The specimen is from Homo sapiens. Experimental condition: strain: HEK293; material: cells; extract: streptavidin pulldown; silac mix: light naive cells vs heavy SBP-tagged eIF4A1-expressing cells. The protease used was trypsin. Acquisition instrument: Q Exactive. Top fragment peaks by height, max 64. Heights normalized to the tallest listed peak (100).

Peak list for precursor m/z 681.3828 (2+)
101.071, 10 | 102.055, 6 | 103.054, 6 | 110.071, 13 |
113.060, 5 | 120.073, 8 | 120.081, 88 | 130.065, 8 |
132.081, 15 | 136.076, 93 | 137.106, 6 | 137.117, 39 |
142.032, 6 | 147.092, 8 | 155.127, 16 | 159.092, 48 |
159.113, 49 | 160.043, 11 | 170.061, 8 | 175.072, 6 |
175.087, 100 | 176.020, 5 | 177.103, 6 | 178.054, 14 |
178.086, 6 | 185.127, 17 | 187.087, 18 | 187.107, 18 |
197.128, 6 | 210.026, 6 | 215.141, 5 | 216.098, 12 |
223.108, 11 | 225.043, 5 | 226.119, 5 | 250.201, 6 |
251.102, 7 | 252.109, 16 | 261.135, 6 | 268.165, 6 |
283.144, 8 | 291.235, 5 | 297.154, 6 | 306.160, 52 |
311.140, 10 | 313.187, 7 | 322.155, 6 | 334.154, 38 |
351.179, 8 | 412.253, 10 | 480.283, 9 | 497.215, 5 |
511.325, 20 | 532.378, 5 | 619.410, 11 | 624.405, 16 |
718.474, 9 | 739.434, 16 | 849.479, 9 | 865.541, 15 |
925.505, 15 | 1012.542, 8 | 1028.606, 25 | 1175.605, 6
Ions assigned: 101.071 -> Q immonium, 120.081 -> F immonium, 136.076 -> Y immonium, 137.117 -> y1-H2O, 155.127 -> y1, 159.092 -> W immonium, 291.235 -> y2, 306.160 -> a2, 334.154 -> b2, 497.215 -> b3, 532.378 -> y4, 619.410 -> y5, 718.474 -> y6, 865.541 -> y7, 1028.606 -> y8
Matches:
- FWYFVSQLK(+8.01)K(+8.01) 99%
Calculated mass: 1360.7514 Da
Mass error: -0.3 ppm
Explained intensity: 44%
Backbone bonds with an ion: 7 of 9
Protein: Large ribosomal subunit protein eL20 (RPL18A, Q02543)
Taxon: Homo sapiens
Measured neutral mass: 1360.751 Da